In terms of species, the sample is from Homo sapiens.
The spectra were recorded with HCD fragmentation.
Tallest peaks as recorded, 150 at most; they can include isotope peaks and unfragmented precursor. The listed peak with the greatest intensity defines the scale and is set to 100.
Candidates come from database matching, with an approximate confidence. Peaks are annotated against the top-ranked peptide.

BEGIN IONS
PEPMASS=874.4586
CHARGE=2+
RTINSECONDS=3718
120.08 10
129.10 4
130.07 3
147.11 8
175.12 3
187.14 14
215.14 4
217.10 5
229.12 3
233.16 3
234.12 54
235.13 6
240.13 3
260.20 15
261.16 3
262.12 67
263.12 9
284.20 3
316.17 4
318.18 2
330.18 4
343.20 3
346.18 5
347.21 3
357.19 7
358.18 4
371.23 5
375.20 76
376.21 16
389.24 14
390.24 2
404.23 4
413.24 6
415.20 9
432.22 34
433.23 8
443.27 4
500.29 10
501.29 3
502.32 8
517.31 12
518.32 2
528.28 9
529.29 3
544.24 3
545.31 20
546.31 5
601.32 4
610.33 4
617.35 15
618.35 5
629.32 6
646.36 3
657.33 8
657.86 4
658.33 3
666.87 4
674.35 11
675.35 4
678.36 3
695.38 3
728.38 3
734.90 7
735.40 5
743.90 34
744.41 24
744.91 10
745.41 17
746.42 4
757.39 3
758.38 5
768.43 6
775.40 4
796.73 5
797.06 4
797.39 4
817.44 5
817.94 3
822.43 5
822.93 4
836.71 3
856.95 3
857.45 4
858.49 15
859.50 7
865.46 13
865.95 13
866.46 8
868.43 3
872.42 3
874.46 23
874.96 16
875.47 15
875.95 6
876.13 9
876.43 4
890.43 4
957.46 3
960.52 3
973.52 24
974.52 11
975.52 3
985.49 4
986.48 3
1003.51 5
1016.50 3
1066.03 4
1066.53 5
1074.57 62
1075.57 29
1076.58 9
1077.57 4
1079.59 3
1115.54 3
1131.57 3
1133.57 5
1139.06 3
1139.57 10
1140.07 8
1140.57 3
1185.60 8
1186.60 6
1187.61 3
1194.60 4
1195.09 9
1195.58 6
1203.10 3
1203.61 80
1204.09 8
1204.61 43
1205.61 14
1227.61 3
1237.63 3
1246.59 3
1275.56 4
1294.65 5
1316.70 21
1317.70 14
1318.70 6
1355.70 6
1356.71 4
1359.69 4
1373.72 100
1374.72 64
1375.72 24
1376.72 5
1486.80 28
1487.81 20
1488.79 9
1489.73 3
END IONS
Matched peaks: 147.11 y1, 260.20 y2, 389.24 y3, 502.32 y4, 617.35 y5, 858.49 y7, 973.52 y8, 1074.57 y9, 1203.61 y10, 1316.70 y11, 1373.72 y12, 1486.80 y13, 743.90 y13 2+, 817.44 y14 2+, 262.12 b2, 375.20 b3, 432.22 b4, 545.31 b5, 674.35 b6, 775.40 b7, 890.43 b8, 1003.51 b9, 1131.57 b10, 1246.59 b11, 1359.69 b12, 129.10 y1-H2O, 371.23 y3-H2O, 728.38 y6-NH3, 1185.60 y10-H2O, 1355.70 y12-H2O, 678.36 y12-H2O 2+, 734.90 y13-H2O 2+, 357.19 b3-H2O, 358.18 b3-NH3, 415.20 b4-NH3, 528.28 b5-NH3, 657.33 b6-NH3, 757.39 b7-H2O, 758.38 b7-NH3, 872.42 b8-H2O, 985.49 b9-H2O, 986.48 b9-NH3, 234.12 a2, 347.21 a3, 404.23 a4, 517.31 a5, 646.36 a6, 865.46 precursor-H2O 2+, 874.46 precursor 2+, 229.12 internal-DL, 233.16 internal-FL-CO, 261.16 internal-FL, 284.20 internal-LGL, 318.18 internal-FLG, 413.24 internal-LGLE, 120.08 immonium F, 235.13 a2 isotope, 263.12 b2 isotope, 376.21 b3 isotope, 390.24 y3 isotope, 433.23 b4 isotope, 518.32 a5 isotope, 529.29 b5-NH3 isotope, 546.31 b5 isotope, 618.35 y5 isotope, 658.33 b6-NH3 isotope, 675.35 b6 isotope, 735.40 y13-H2O 2+ isotope, 744.41 y13 2+ isotope, 744.91 y13 2+ 2nd isotope, 745.41 y13 2+ 3rd isotope, 817.94 y14 2+ isotope, 859.50 y7 isotope, 865.95 precursor-H2O 2+ isotope, 866.46 precursor-H2O 2+ 2nd isotope, 874.96 precursor 2+ isotope, 875.47 precursor 2+ 2nd isotope, 974.52 y8 isotope, 975.52 y8 2nd isotope, 1075.57 y9 isotope, 1076.58 y9 2nd isotope, 1186.60 y10-H2O isotope, 1187.61 y10-H2O 2nd isotope, 1204.61 y10 isotope, 1205.61 y10 2nd isotope, 1317.70 y11 isotope, 1318.70 y11 2nd isotope, 1356.71 y12-H2O isotope, 1374.72 y12 isotope, 1375.72 y12 2nd isotope, 1376.72 y12 3rd isotope, 1487.81 y13 isotope
Proposed peptide: NFLGLETDLQDLELK
Conf.: 99%
Could also be: none
Calculated monoisotopic mass: 1746.9040 Da; Precursor mass error: -0.8 ppm; Cleavages seen: 14 of 14; Measured neutral mass: 1746.903 Da; Order not fixed by the main ion series: none